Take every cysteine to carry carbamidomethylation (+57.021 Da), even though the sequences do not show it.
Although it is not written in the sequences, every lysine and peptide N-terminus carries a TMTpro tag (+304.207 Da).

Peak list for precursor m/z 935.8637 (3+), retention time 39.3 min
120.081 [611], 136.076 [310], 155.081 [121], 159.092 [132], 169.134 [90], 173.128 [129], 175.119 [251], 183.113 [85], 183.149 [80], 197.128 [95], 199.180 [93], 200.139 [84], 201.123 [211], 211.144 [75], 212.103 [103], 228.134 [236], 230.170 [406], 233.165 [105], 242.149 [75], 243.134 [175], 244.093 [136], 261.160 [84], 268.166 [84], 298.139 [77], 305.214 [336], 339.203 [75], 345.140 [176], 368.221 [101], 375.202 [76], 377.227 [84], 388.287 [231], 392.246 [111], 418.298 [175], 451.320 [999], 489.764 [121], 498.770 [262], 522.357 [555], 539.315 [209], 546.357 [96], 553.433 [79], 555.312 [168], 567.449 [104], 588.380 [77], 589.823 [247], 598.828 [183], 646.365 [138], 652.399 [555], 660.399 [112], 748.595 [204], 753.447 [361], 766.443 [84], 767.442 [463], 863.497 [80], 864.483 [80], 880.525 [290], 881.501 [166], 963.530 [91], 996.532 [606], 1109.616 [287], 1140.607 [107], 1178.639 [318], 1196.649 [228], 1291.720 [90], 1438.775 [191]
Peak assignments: [(451.320, "y1"), (120.081, "immonium F"), (996.532, "b6"), (522.357, "y2"), (652.399, "b3"), (767.442, "y4"), (753.447, "b4"), (305.214, "whole tag"), (1178.639, "b8-H2O"), (880.525, "y5"), (1109.616, "b7"), (228.134, "int LN"), (1196.649, "b8"), (201.123, "int LS"), (539.315, "b2"), (1438.775, "b10"), (345.140, "int TQD"), (243.134, "int LE"), (881.501, "b5"), (244.093, "int QD"), (173.128, "int LS-CO"), (392.246, "b1"), (233.165, "int FL-CO"), (1291.720, "b9-H2O"), (183.113, "int LS-H2O"), (200.139, "int LN-CO"), (261.160, "int FL"), (864.483, "b5-NH3"), (863.497, "b5-H2O"), (375.202, "int FLN")]
Proposed peptides:
1. SFLTQDLSLEFLNLINMAK, probability 0.99
PTMs: only the fixed ones | Chemical formula: C116[13C]14H211N25[15N]4O36S | Monoisotopic mass: 2804.5643 Da | Share of listed intensity explained: 63% | Backbone bonds with an ion: 13 of 18 | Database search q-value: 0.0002 | Organism: Mus musculus | Precursor neutral mass: 2804.569 Da

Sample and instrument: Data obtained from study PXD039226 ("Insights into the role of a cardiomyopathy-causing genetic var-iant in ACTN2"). Species: Mus musculus. Sample details: strain: C57BL/6J; material: embryonic heart ventricle; time: embryonic day 15.5; multiplexed genotypes: wild type and homozygous Actn2 p.Met228Thr (6 each). The proteins had been digested by trypsin. Measurements were performed with Q Exactive HF as the instrument.